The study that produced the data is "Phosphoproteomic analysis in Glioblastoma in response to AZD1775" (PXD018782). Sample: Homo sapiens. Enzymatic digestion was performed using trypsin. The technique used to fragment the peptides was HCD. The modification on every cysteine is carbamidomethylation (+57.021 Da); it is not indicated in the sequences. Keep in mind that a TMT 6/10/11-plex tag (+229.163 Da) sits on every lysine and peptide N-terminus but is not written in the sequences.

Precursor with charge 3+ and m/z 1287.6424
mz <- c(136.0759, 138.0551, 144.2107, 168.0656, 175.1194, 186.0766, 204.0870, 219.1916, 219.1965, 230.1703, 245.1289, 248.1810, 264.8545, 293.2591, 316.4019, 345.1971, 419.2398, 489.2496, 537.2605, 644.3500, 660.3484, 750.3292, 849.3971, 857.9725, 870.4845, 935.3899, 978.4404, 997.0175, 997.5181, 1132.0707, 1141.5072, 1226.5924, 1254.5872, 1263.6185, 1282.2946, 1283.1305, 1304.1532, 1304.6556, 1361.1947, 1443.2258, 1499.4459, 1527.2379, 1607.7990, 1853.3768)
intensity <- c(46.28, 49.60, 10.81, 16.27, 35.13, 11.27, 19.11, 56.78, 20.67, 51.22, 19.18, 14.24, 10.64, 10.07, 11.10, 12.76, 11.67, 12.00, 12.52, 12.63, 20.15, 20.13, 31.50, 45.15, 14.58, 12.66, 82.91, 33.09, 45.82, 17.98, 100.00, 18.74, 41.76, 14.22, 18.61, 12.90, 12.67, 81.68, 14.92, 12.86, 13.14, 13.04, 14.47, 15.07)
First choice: DGSCTVEYIPFTPGDYDVNITFGGRPIPGSPFR - 90%
Mods: only the fixed ones | Chemical formula: C172[13C]4H259N42[15N]O53S | Theoretical neutral mass: 3859.8719 Da | Precursor mass error: +8.7 ppm | Source protein: Filamin-C (FLNC, Q14315) | Position in protein: 1402-1434 | Measured neutral mass: 3859.905 Da
Assigned peaks: {"136.0759": "Imm-Y", "175.1194": "y1", "230.1703": "cleaved tag", "245.1289": "y4-NH3 2+", "345.1971": "b1", "419.2398": "y3", "489.2496": "b3", "644.3500": "y12 2+", "660.3484": "y6", "750.3292": "b5", "849.3971": "b6", "857.9725": "y16 2+", "870.4845": "y8", "978.4404": "b7", "997.0175": "y18 2+", "997.5181": "y18 2+ iso1", "1141.5072": "b8", "1226.5924": "a9", "1254.5872": "b9", "1304.1532": "y24 2+"}